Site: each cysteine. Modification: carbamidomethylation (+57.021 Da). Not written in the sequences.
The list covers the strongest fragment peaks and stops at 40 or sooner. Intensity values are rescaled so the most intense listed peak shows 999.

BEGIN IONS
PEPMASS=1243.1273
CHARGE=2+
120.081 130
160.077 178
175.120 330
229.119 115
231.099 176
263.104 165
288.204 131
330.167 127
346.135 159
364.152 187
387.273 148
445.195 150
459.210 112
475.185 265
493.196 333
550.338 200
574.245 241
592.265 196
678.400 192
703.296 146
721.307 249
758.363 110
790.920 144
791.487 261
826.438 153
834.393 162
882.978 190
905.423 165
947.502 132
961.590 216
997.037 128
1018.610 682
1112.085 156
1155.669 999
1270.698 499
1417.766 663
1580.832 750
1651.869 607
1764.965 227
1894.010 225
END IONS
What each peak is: y(1) (175.12), y(2) (288.20), y(3) (387.27), y(4) (550.34), y(5) (678.40), y(6) (791.49), y(8) (961.59), y(9) (1018.61), y(10) (1155.67), y(11) (1270.70), y(12) (1417.77), y(13) (1580.83), y(13)^2+ (790.92), y(14) (1651.87), y(14)^2+ (826.44), y(15) (1764.97), y(15)^2+ (882.98), y(16) (1894.01), y(16)^2+ (947.50), y(17)^2+ (997.04), y(19)^2+ (1112.09), b(2) (263.10), b(3) (364.15), b(4) (493.20), b(5) (592.27), b(6) (721.31), b(7) (834.39), b(8) (905.42), b(4)-18 (475.19), b(6)-18 (703.30), internal EV (229.12), internal TE (231.10), internal TEV (330.17), internal DTEV (445.20), internal TEVE (459.21), immonium F (120.08)
Plausible peptides:
- FDTEVELAYFDHGGILQYVIR [firm, 99%]
PTMs: none
Molecular formula: C116H169N27O34
Theoretical neutral mass: 2484.2325 Da
Precursor mass error: +3.0 ppm
Explained intensity: 93%
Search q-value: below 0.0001
Protein: Aconitate hydratase 1 (ACO1, Q42560)
Location: 873-893
Precursor neutral mass: 2484.240 Da

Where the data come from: Sample from Arabidopsis thaliana. Sample details: strain: Col-0; genotype: wild type; material: seedlings (cotyledons); treatment: lincomycin; time: 6 days after sowing; extract: soluble protein fraction. Peptides were produced with trypsin as the protease. Instrument | Q Exactive.